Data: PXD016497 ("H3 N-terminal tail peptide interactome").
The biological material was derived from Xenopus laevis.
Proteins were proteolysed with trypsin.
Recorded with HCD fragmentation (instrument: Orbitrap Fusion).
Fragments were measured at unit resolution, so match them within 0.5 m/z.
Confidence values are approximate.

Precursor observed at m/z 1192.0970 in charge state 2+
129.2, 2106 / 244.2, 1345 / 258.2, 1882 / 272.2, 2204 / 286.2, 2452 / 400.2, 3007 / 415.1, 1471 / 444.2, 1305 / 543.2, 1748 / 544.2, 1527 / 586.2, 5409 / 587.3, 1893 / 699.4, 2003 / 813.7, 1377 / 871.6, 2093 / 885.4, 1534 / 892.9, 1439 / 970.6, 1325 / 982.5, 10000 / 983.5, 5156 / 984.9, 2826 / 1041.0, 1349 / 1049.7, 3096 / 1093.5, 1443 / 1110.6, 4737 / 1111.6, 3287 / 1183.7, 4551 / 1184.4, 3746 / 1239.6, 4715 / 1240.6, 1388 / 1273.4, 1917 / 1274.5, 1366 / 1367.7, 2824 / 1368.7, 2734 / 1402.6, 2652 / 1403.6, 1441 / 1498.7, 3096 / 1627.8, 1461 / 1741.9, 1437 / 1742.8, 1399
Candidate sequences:
1) VWEQVDQMKEQPWISVQPR	99%
Mods: none
Chemical formula: C107H163N29O31S
Calculated mass: 2382.1791 Da
Share of listed intensity explained: 75%
Bond coverage: 13 of 18
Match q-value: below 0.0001
Peaks accounted for:
a2: 258.2
y2: 272.2
b2: 286.2
y3: 400.2
b3: 415.1
b4: 543.2
y5: 586.2
y5 13C: 587.3
y6: 699.4
y14^2: 871.6
b7: 885.4
y8: 982.5
y8 13C: 983.5
y16^2: 984.9
y17^2: 1049.7
y9-NH3: 1093.5
y9: 1110.6
y9 13C: 1111.6
y10: 1239.6
y10 13C: 1240.6
b10: 1273.4
b10 13C: 1274.5
y11: 1367.7
y11 13C: 1368.7
y12 or b12: 1498.7
y14: 1741.9
y14 13C: 1742.8